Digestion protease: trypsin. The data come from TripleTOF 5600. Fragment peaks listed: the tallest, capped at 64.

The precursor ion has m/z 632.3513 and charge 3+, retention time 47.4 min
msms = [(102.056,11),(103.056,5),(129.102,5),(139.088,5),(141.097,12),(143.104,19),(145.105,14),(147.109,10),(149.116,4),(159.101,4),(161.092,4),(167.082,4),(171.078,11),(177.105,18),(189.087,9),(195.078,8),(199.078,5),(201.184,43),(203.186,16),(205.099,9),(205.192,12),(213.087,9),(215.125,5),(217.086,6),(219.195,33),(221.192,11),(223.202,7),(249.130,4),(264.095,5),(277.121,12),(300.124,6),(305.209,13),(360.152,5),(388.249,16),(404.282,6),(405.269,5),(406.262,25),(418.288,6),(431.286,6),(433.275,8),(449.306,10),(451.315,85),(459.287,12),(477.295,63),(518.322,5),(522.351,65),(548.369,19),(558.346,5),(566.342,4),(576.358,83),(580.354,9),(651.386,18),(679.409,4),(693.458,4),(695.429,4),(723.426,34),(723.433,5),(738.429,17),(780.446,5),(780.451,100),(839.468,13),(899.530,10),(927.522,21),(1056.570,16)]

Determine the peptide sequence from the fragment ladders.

The 3+ precursor ion, m/z 632.3513, has neutral mass 1894.032 Da.

y series from the C-terminal end, starting value H2O + H+ (19.018):
y1 451.315: +432.297 = K(+304.21)
y2 522.351: +71.036 = A
y3 651.386: +129.035 = E
y4 738.429: +87.043 = S
y5 839.468: +101.039 = T
Gap from the last y ion to MH+: 1055.57 = unidentified residues

The b series goes from the N-terminus, and its starting value is a proton (1.007):
b1 406.262: +405.255 = T with the terminal +304.21
b2 477.295: +71.033 = A
b3 576.358: +99.063 = V
b4 723.433: +147.075 = F
b5 780.451: +57.018 = G
b6 927.522: +147.071 = F
b7 1056.570: +129.048 = E

Record: peptide (+304.21)-TAVFGFETSEAK(+304.21), matched; mass 1894.030 Da, calculated.

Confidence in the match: 99%
Fragment ions: 451.315 -> y1, 522.351 -> y2, 651.386 -> y3, 738.429 -> y4, 839.468 -> y5, 406.262 -> b1, 477.295 -> b2, 576.358 -> b3, 723.433 -> b4, 780.451 -> b5, 927.522 -> b6, 1056.570 -> b7, 459.287 -> b2-H2O, 558.346 -> b3-H2O, 449.306 -> a2, 548.369 -> a3, 899.530 -> a6, 161.092 -> int(TS-CO), 189.087 -> int(TS), 305.209 -> whole tag